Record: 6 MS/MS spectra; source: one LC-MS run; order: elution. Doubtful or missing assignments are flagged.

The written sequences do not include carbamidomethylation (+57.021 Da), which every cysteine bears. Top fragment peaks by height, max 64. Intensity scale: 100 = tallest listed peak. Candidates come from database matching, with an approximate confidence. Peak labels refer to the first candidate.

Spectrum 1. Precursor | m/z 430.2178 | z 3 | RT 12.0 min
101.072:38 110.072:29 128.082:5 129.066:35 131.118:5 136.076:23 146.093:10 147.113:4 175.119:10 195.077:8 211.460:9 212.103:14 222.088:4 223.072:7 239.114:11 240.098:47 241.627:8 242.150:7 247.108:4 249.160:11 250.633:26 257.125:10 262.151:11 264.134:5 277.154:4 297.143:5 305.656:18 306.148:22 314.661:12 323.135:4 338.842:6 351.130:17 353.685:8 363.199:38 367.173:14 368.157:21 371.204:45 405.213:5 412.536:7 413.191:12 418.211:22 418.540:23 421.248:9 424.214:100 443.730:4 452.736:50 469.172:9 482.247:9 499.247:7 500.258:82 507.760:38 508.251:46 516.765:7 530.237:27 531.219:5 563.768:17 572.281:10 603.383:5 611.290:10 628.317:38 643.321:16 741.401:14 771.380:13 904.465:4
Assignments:
y1	175.119
y2	262.151
y3	363.199
y4	500.258
y4++	250.633
y5	628.317
y5++	314.661
y6	741.401
y6++	371.204
y7	904.465
y7++	452.736
y8++	516.765
b2	257.125
y4-H2O	482.247
y4-H2O++	241.627
y5-NH3	611.290
y5-H2O++	305.656
y5-NH3++	306.148
y7-H2O++	443.730
y8-H2O++	507.760
y8-NH3++	508.251
y9-NH3++	572.281
b2-H2O	239.114
b2-NH3	240.098
b3-H2O	367.173
b3-NH3	368.157
b4-H2O	530.237
b4-NH3	531.219
b5-H2O	643.321
b6-H2O	771.380
a1	101.072
prec-H2O+++	424.214
int LQ	242.150
int YL-CO	249.160
int YL	277.154
int QYL	405.213
Imm-H	110.072
Imm-Y	136.076
Hits: {"QQQYLQHTSR": "confident, 99%"}

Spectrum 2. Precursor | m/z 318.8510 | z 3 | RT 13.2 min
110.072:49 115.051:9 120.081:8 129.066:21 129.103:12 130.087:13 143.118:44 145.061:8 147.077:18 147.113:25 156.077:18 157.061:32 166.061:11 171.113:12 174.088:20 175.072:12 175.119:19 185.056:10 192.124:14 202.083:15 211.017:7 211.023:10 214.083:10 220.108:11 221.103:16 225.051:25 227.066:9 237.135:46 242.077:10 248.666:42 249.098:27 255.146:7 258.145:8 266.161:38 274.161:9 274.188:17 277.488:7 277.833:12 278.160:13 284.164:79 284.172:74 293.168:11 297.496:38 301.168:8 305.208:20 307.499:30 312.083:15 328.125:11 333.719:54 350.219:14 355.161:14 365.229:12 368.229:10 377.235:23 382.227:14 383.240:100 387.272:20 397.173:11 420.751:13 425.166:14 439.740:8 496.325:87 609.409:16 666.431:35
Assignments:
y1	147.113
y2	284.172
y3	383.240
y3++	192.124
y4	496.325
y4++	248.666
y5	609.409
y5++	305.208
y6	666.431
y6++	333.719
y7++	377.235
y8++	420.751
b2	202.083
y1-H2O	129.103
y1-NH3	130.087
y2-H2O	266.161
y3-H2O	365.229
y7-H2O++	368.229
b2-NH3	185.056
b4-H2O	328.125
a2	174.088
int GL-CO	143.118
int SG	145.061
int SS-CO	147.077
int SS-H2O	157.061
int GL	171.113
int SS	175.072
int VH	237.135
int SGL	258.145
int IVH	350.219
Imm-H	110.072
Hits: {"NSSGLIVHK": "confident, 99%"}

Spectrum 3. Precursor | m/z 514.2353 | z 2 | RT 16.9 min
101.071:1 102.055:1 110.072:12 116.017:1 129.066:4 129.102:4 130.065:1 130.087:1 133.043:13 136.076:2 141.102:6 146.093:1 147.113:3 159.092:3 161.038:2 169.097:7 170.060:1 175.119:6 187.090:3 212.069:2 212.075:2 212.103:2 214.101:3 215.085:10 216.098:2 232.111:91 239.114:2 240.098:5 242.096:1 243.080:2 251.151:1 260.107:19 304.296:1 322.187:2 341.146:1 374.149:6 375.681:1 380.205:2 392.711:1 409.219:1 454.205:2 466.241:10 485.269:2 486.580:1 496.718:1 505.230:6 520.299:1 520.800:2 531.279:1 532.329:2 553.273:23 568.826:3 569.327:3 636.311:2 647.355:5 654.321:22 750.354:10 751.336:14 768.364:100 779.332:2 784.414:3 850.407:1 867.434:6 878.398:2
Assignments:
y1	175.119
y2	322.187
y3	409.219
y4	466.241
y5	553.273
y6	654.321
y7	768.364
y8	867.434
b2	260.107
b3	374.149
y6-H2O	636.311
y7-H2O	750.354
y7-NH3	751.336
y7-H2O++	375.681
y8-NH3	850.407
b2-H2O	242.096
a1	133.043
a2	232.111
prec-H2O++	505.230
int NT	216.098
Hits: {"CVNTSGSFR": "confident, 99%"}

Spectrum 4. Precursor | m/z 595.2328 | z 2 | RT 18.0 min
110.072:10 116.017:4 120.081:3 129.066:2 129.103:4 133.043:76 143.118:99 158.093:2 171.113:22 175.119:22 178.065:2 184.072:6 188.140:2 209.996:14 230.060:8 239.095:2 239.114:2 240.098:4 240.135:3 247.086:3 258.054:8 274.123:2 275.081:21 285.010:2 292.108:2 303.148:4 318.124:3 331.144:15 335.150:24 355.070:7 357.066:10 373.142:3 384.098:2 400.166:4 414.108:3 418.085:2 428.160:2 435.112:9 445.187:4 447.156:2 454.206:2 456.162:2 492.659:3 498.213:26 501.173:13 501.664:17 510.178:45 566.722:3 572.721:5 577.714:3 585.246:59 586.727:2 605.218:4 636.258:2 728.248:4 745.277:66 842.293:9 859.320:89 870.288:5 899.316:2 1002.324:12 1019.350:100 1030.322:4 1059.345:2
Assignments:
y1	175.119
y2	335.150
y3	498.213
y4	585.246
y5	745.277
y5++	373.142
y6	859.320
y7	1019.350
y7++	510.178
y8++	566.722
b2	171.113
b3	331.144
b4	445.187
b5	605.218
y1-NH3	158.093
y2-NH3	318.124
y5-NH3	728.248
y6-NH3	842.293
y7-NH3	1002.324
y7-H2O++	501.173
y7-NH3++	501.664
b4-NH3	428.160
a2	143.118
a3	303.148
int CN-CO	247.086
int IC	274.123
int CN	275.081
int CNC	435.112
Imm-C(cam)	133.043
Hits: {"GICNCSYCR": "confident, 99%"}

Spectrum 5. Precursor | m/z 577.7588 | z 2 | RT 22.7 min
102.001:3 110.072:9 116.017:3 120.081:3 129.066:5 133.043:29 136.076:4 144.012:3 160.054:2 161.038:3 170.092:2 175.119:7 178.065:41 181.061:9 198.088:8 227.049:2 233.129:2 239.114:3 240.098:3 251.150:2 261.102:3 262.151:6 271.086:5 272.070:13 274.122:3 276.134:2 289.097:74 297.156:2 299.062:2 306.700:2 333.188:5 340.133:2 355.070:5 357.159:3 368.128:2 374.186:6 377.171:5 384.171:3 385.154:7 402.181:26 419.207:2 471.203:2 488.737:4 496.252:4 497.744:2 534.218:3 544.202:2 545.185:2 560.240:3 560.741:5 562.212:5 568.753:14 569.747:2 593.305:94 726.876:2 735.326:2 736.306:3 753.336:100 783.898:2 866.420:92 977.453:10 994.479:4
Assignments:
y1	175.119
y2	262.151
y3	333.188
y4	496.252
y5	593.305
y5++	297.156
y6	753.336
y6++	377.171
y7	866.420
y8	994.479
y8++	497.744
b2	289.097
b3	402.181
b4	562.212
y6-H2O	735.326
y6-NH3	736.306
y8-NH3	977.453
y8-H2O++	488.737
b2-H2O	271.086
b2-NH3	272.070
b3-H2O	384.171
b3-NH3	385.154
b4-H2O	544.202
b4-NH3	545.185
a1	133.043
a2	261.102
a3	374.186
a4	534.218
prec-H2O++	568.753
int LC	274.122
Imm-Y	136.076
Hits: {"CQLCPYASR": "possible, 50%", "CQICPYASR": "possible, 50%"}

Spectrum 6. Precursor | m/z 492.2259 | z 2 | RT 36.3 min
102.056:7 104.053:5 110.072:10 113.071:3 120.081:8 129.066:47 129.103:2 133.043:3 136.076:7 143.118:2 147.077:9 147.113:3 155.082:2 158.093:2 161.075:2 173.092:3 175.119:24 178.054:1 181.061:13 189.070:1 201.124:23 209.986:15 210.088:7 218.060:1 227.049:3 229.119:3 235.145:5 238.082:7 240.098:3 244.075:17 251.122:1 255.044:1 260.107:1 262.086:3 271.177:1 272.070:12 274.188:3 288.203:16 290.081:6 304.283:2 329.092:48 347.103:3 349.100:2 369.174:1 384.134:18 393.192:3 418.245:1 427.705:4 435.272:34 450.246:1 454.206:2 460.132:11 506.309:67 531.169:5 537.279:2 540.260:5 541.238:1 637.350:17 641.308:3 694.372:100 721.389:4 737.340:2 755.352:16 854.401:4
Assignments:
y1	175.119
y2	288.203
y3	435.272
y4	506.309
y5	637.350
y6	694.372
y7	854.401
y7++	427.705
b2	290.081
b3	347.103
y1-NH3	158.093
y2-NH3	271.177
y3-NH3	418.245
b2-H2O	272.070
b3-H2O	329.092
b4-H2O	460.132
b5-H2O	531.169
a1	102.056
a2	262.086
int GM-CO	161.075
int GM	189.070
int CG	218.060
int GMA	260.107
int CGM	349.100
Imm-M	104.053
Imm-F	120.081
Imm-C(cam)	133.043
Hits: {"ECGMAFIR": "confident, 99%"}

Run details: The sample comes from Homo sapiens. Recorded for this sample: strain: U2OS; material: cells; method: Q Exactive HF; fraction: F3. Protein digestion was performed with trypsin. Spectra were acquired by HCD fragmentation.